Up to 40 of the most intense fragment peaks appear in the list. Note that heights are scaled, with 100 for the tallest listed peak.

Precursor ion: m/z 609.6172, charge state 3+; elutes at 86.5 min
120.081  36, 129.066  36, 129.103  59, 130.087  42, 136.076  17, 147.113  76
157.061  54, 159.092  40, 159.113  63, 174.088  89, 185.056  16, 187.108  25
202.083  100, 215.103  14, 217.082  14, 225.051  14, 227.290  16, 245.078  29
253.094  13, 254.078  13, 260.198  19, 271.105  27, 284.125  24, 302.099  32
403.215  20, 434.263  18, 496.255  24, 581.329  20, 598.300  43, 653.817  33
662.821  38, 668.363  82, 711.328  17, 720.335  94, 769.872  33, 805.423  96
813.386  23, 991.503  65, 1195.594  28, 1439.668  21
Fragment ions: 120.081 is imm(F) | 129.103 is y1-H2O | 130.087 is y1-NH3 | 147.113 is y1 | 159.092 is imm(W) | 159.113 is int. SV-CO | 174.088 is a2 | 185.056 is b2-NH3 | 187.108 is int. SV | 202.083 is b2 | 215.103 is int. VD | 217.082 is int. DE-CO | 245.078 is int. DE | 260.198 is y2 | 271.105 is b3-H2O | 302.099 is int. DEG | 403.215 is y7 2+ | 434.263 is y4 | 496.255 is y8 2+ | 581.329 is y5 | 598.300 is y10 2+ | 653.817 is y11-H2O 2+ | 662.821 is y11 2+ | 668.363 is y6 | 711.328 is y12-H2O 2+ | 720.335 is y12 2+ | 769.872 is y13 2+ | 805.423 is y7 | 813.386 is y14 2+ | 991.503 is y8 | 1195.594 is y10 | 1439.668 is y12
Ranked matches:
  NSSVDEGFWHSFSSLK 99%
Molecular formula: C82H115N21O27 | Monoisotopic mass: 1825.8271 Da | Share of listed intensity explained: 88% | Specificity: one end was not made by the enzyme

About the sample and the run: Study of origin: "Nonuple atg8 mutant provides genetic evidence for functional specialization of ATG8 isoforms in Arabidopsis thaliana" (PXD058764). Biological source: Arabidopsis thaliana. Conditions of this sample: strain: Col-0; material: seedlings, 7-day-old; extract: streptavidin pull-down of biotinylated proteins, on-bead trypsin digest. Proteins were digested with trypsin. Mass spectrometer Orbitrap Exploris 480, fragmentation HCD.